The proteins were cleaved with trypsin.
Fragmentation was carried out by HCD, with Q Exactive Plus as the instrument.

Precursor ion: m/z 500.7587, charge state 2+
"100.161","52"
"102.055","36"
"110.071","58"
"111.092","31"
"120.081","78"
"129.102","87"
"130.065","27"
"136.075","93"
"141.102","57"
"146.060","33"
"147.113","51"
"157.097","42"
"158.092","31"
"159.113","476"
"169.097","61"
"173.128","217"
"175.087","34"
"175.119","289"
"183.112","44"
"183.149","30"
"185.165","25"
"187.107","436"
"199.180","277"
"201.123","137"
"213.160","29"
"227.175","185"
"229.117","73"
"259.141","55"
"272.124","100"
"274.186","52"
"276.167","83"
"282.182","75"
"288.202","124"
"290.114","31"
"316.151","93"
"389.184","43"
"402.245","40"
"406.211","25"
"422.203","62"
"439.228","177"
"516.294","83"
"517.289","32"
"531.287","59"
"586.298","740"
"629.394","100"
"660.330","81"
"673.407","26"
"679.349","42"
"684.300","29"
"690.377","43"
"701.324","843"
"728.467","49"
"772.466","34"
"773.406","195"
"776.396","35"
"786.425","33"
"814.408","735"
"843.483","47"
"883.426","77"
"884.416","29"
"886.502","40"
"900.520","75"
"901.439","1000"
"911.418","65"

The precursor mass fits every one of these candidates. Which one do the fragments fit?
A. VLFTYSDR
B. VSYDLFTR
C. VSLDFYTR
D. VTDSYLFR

C (VSLDFYTR).

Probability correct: 0.99
What each peak is: imm(F) 120.081, imm(Y) 136.075, y1-NH3 158.092, a2 159.113, b2-H2O 169.097, SL-CO internal 173.128, y1 175.119, SL-H2O internal 183.112, b2 187.107, SL internal 201.123, LD internal 229.117, y2-NH3 259.141, y2 276.167, b3-H2O 282.182, SLD internal 316.151, y3-NH3 422.203, y3 439.228, y4 586.298, y5-NH3 684.300, y5 701.324, y6 814.408, y7-H2O 883.426, y7-NH3 884.416, y7 901.439